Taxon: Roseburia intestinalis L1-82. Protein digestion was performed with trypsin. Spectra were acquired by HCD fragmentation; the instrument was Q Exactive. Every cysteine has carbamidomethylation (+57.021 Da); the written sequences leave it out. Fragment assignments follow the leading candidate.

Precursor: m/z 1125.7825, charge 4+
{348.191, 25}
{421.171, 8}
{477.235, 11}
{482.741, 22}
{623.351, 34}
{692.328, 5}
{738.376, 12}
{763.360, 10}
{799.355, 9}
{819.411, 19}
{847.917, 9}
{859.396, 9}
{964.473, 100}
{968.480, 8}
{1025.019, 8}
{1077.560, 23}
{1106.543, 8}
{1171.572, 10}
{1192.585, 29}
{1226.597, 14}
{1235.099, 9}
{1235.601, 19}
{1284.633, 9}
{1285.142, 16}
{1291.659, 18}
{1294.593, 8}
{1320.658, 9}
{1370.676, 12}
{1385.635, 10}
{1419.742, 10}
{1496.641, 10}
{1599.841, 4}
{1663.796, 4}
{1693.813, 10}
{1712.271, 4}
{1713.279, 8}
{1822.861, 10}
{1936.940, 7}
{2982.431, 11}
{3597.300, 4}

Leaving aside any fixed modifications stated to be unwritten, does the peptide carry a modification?
None.

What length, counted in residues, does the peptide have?
Residues: 39.

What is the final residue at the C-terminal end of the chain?
R, arginine.

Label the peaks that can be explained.
623.351 y5; 738.376 y6; 964.473 y8; 482.741 y8++; 1077.560 y9; 1192.585 y10; 1291.659 y11; 1419.742 y12; 1693.813 y14; 1822.861 y15; 968.480 y16++; 1025.019 y17++; 1106.543 y18++; 1235.099 y20++; 1284.633 y21++; 1370.676 y23++; 348.191 b3; 477.235 b4; 692.328 b6; 763.360 b7; 1294.593 b12; 1496.641 b14; 799.355 b15++; 1712.271 b30++; 1226.597 y20-NH3++; 421.171 internal-QEY; 1235.601 y20++ 13C; 1285.142 y21++ 13C

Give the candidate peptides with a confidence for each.
#1 SFLESQASSNKDSDTYTAVQEYLLENCKVDIPEDYLTAR | very strong